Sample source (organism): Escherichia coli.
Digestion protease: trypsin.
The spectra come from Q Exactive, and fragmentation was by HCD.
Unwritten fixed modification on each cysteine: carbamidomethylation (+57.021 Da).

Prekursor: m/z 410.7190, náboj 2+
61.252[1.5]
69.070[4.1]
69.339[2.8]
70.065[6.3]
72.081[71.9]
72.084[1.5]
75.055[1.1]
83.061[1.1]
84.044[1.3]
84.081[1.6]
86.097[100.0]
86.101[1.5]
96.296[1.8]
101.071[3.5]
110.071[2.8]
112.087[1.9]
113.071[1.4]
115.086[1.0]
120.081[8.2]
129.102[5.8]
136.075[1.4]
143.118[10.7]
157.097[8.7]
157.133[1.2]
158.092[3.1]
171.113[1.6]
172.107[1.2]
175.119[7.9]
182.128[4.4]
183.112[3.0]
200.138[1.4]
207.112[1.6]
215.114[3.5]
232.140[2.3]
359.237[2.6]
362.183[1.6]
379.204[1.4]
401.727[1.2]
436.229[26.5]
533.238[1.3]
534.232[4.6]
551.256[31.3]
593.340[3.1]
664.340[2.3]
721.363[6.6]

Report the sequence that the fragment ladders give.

The precursor has m/z 410.7190 and charge 2+, which gives a neutral mass of 819.423 Da.

The y ions, taken from the C-terminus, build up from water plus a proton (19.018):
y1 175.119: +156.101 = R
y2 232.140: +57.021 = G
y3 379.204: +147.064 = F
y4 436.229: +57.025 = G
y5 551.256: +115.027 = a gap consistent with D
y6 664.340: +113.084 = L/I
y7 721.363: +57.023 = G
MH+ minus the last y ion: 99.07 = V

Result: VGL[115.027 Da]GFGR, incomplete where a mass is shown. Each L may be isoleucine.

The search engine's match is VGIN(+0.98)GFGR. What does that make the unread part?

115.027: N(+0.98), 115.027 by calculation
Peptide mass: 819.424 Da (calculated).

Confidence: 0.99
Labelled peaks:
175.119 y1
232.140 y2
379.204 y3
436.229 y4
551.256 y5
664.340 y6
721.363 y7
157.097 b2
158.092 y1-NH3
215.114 y2-NH3
362.183 y3-NH3
534.232 y5-NH3
129.102 a2
143.118 internal GI-CO
171.113 internal GI
72.081 imm. V
86.097 imm. L/I
112.087 imm. R-NH3
120.081 imm. F